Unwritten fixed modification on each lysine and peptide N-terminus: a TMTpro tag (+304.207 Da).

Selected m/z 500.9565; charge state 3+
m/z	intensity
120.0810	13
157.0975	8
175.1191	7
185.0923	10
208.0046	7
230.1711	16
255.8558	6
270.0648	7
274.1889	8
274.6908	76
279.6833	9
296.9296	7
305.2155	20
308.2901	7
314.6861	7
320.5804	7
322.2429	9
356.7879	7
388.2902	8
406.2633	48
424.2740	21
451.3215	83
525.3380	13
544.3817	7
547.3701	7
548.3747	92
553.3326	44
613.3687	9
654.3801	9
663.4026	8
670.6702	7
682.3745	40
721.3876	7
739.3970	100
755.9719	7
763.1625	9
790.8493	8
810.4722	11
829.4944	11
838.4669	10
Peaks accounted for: 120.0810 Imm-F | 157.0975 int. GV | 274.6908 y2^2 | 305.2155 whole tag | 406.2633 b1 | 451.3215 y1 | 525.3380 a2 | 548.3747 y2 | 553.3326 b2 | 654.3801 a3 | 663.4026 y3 | 682.3745 b3 | 721.3876 b4-18 | 739.3970 b4 | 810.4722 a5 | 838.4669 b5
First choice: TFEGVDPK
Assignment confidence: near certain
PTMs: only the fixed ones; Theoretical neutral mass: 1499.8481 Da; Mass error: -0.3 ppm; Intensity explained: 74%; Backbone bonds with an ion: 7 of 7; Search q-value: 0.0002; Measured neutral mass: 1499.848 Da

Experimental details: This one is from Mus musculus. The sample: strain: Ts65Dn x B6C3F1 offspring; material: cerebral cortex synaptic fraction; extract: Triton-insoluble synaptic fraction. Proteins were cut into peptides with trypsin. The instrument used was Orbitrap Fusion.